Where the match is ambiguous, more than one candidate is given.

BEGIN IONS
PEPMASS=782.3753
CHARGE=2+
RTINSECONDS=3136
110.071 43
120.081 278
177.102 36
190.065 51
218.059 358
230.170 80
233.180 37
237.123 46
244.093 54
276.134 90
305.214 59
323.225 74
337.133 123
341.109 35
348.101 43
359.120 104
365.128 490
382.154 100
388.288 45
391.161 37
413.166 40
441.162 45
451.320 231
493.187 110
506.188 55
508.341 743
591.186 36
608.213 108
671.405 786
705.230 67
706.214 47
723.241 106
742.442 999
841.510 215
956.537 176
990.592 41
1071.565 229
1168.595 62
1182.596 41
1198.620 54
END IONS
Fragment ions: 742.442 [y4], 671.405 [y3], 508.341 [y2], 365.128 [b3], 218.059 [b2], 120.081 [immonium F], 451.320 [y1], 1071.565 [y7], 841.510 [y5], 956.537 [y6], 337.133 [a3], 493.187 [b4], 608.213 [b5], 723.241 [b6], 359.120 [internal QDD], 276.134 [internal FQ], 705.230 [b6-H2O], 305.214 [tag ion], 506.188 [internal FQDD], 244.093 [internal QD], 190.065 [a2], 706.214 [b6-NH3], 1182.596 [y8-NH3], 391.161 [internal FQD], 591.186 [b5-NH3]
Possible peptides:
#1 C[Carbamidomethyl]GFQDDVAYGK[TMTpro] | 0.99
Calculated monoisotopic mass: 1562.7360 Da; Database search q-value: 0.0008; Source protein: Unconventional myosin-Id (Myo1d, Q63357); Position in protein: 666-676; Stretches of unproven order: C1-G2

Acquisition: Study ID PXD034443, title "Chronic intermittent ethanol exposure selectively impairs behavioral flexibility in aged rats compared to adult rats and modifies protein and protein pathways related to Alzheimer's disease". The analysed material came from Rattus norvegicus. Sample details: material: hippocampus; time: young adult (8 weeks old at start); tmt mix: ethanol gavage and water gavage rats; fraction: 10. Digest: trypsin. Data were collected on Q Exactive HF.